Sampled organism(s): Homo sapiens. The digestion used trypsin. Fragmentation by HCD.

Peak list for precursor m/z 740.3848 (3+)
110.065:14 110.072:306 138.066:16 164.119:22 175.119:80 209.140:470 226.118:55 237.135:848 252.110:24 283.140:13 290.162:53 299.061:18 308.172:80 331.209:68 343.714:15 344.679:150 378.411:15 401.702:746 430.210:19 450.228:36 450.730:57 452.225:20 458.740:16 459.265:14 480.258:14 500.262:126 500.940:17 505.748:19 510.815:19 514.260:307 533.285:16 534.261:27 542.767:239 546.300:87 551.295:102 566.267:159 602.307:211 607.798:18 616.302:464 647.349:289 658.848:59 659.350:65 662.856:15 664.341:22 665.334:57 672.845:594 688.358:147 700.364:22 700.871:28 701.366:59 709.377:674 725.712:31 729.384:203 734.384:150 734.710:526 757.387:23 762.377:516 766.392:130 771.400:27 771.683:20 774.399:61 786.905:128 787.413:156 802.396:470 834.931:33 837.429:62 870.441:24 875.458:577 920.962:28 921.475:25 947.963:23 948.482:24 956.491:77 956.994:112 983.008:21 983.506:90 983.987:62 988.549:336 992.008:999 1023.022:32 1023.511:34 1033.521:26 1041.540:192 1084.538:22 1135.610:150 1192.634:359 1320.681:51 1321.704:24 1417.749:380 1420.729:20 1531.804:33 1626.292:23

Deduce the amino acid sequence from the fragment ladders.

Converting the precursor at m/z 740.3848 (3+) to neutral mass gives 2218.133 Da.

y series, reading in from the C-terminus, initial value water plus a proton (19.018):
y1 175.119: +156.101 = R
y? 331.209: +156.090 = a gap (could be R, or G + V, in either order)
y? 459.265: +128.056 = Q
y? 546.300: +87.035 = S
y? 647.349: +101.049 = T
y? 762.377: +115.028 = D
y? 875.458: +113.081 = L/I
y? 988.549: +113.091 = L/I
y? 1135.610: +147.061 = F
y? 1192.634: +57.024 = G
y? 1320.681: +128.047 = Q
y? 1417.749: +97.068 = P
y? 1531.804: +114.055 = N
The whole peptide (MH+) lies 687.34 above the last y ion, matching a gap (residues unknown)

Beginning at a proton (1.007), read the b ions from the N-terminus:
b2 237.135: +236.128 = a gap (could be H + V, in either order)
b3 308.172: +71.037 = A
b5 480.258: +172.086 = a gap (could be A + T, in either order)
b6 551.295: +71.037 = A
b7 688.358: +137.063 = H
b8 802.396: +114.038 = N
b? 1084.538: +282.142 = a gap (residues unknown)

Sequence with mass gaps: <236.128>A<172.086>AHNPQGFLLDTSQ<156.090>R. Any L could be I.

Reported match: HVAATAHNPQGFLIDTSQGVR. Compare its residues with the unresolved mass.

236.128 = HV (calculated 236.127)
172.086 = AT (calculated 172.085)
156.090 = GV (calculated 156.090)
The whole peptide comes to 2218.124 Da, against 2218.133 measured.

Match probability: 99%
Assignments:
110.065 b2-H2O 2+
110.072 imm H
175.119 y1
209.140 a2
226.118 internal PQ
237.135 b2
252.110 internal HN
283.140 internal PQG
290.162 b3-H2O
308.172 b3
331.209 y3
344.679 b7 2+
401.702 b8 2+
430.210 internal PQGF
450.228 b9 2+
459.265 y4
480.258 b5
505.748 b10-NH3 2+
514.260 b10 2+
533.285 b6-H2O
534.261 b11-NH3 2+
542.767 b11 2+
546.300 y5
551.295 b6
607.798 b12-NH3 2+
616.302 b12 2+
647.349 y6
664.341 b13-NH3 2+
672.845 b13 2+
688.358 b7
700.364 y13-H2O 2+
700.871 y13-NH3 2+
709.377 y13 2+
729.384 b14 2+
734.384 prec-H2O 3+
734.710 prec-NH3 3+
757.387 y14-H2O 2+
762.377 y7
766.392 y14 2+
774.399 a8
786.905 b15 2+
787.413 b15 2+ M+1
802.396 b8
834.931 y15 2+
837.429 b16 2+
870.441 y16 2+
875.458 y8
920.962 y17 2+
947.963 y18-NH3 2+
956.491 y18 2+
956.994 y18 2+ M+1
983.008 y19-H2O 2+
983.506 y19-NH3 2+
988.549 y9
992.008 y19 2+
1023.022 b20 2+
1041.540 y20 2+
1084.538 b11
1135.610 y10
1192.634 y11
1320.681 y12
1417.749 y13
1531.804 y14